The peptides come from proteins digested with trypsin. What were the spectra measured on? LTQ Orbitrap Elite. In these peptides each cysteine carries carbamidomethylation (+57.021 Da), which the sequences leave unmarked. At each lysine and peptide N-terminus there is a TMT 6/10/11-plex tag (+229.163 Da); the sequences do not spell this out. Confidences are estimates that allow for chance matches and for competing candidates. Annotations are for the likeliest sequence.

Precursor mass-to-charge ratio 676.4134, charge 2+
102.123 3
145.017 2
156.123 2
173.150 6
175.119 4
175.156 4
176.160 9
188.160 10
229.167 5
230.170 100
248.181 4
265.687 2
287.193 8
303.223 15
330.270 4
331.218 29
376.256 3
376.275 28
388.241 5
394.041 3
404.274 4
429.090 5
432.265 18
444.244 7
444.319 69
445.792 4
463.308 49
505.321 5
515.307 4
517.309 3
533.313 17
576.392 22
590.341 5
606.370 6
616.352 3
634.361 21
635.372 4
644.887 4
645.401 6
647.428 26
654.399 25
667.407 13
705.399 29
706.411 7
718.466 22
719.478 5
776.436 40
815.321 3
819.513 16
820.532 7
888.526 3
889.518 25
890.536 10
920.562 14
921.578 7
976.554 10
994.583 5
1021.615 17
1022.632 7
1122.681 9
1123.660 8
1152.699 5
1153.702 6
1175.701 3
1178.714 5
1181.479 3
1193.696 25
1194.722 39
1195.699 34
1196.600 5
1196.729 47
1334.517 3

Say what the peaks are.
376.275 -> y1+, 463.308 -> y2+, 576.392 -> y3+, 647.428 -> y4+, 718.466 -> y5+, 819.513 -> y6+, 920.562 -> y7+, 1021.615 -> y8+, 331.218 -> b1+, 432.265 -> b2+, 533.313 -> b3+, 634.361 -> b4+, 705.399 -> b5+, 776.436 -> b6+, 889.518 -> b7+, 976.554 -> b8+, 515.307 -> b3-H2O+, 616.352 -> b4-H2O+, 303.223 -> a1+, 404.274 -> a2+, 505.321 -> a3+, 606.370 -> a4+, 667.407 -> p-H2O++, 230.170 -> intact tag

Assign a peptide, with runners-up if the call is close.
TTTTAAISK (confident, 99%)